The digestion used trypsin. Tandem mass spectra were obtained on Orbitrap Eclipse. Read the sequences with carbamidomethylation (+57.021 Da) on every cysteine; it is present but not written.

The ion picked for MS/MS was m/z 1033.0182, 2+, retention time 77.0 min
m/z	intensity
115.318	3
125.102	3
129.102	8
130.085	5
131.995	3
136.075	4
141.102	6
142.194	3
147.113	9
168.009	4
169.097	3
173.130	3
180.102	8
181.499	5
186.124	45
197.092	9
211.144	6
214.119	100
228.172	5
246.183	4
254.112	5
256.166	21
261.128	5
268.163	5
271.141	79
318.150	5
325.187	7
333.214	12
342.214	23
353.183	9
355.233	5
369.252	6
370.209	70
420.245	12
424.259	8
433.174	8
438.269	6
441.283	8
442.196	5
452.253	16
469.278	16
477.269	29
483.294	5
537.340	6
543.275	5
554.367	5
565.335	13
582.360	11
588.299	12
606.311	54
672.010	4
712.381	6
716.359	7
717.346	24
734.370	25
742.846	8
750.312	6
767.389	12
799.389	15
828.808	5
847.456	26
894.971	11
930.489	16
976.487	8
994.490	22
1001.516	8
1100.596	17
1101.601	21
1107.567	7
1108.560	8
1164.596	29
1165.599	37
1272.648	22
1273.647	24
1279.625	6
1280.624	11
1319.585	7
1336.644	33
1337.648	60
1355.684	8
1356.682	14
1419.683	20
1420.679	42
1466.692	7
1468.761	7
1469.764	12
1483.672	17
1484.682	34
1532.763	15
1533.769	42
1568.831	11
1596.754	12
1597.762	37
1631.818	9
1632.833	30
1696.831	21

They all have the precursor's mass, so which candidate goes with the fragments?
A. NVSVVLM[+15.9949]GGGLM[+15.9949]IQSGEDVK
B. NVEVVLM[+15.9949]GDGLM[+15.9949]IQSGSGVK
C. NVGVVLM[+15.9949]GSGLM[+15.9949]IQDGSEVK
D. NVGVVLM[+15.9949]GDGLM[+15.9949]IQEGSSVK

D: NVGVVLM[+15.9949]GDGLM[+15.9949]IQEGSSVK. b and y ions with a match: 4 for A, 3 for B, 12 for C and 20 for D.

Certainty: almost certain
Assignments: 147.113 -> y1, 246.183 -> y2, 333.214 -> y3, 420.245 -> y4, 477.269 -> y5, 606.311 -> y6, 734.370 -> y7, 847.456 -> y8, 994.490 -> y9, 1107.567 -> y10, 1164.596 -> y11, 1279.625 -> y12, 1336.644 -> y13, 1483.672 -> y14, 1596.754 -> y15, 214.119 -> b2, 271.141 -> b3, 370.209 -> b4, 469.278 -> b5, 582.360 -> b6, 129.102 -> y1-18, 130.085 -> y1-17, 228.172 -> y2-18, 588.299 -> y6-18, 716.359 -> y7-18, 717.346 -> y7-17, 930.489 -> y9-64, 976.487 -> y9-18, 1100.596 -> y11-64, 1272.648 -> y13-64, 1419.683 -> y14-64, 1532.763 -> y15-64, 197.092 -> b2-17, 254.112 -> b3-17, 353.183 -> b4-17, 452.253 -> b5-17, 565.335 -> b6-17, 186.124 -> a2, 342.214 -> a4, 441.283 -> a5, 554.367 -> a6, 256.166 -> int. VGV, 261.128 -> int. LM[+15.9949], 318.150 -> int. LM[+15.9949]G, 355.233 -> int. VGVV, 369.252 -> int. GVVL, 433.174 -> int. LM[+15.9949]GD, 1101.601 -> y11-64 iso1, 1165.599 -> y11 iso1, 1273.647 -> y13-64 iso1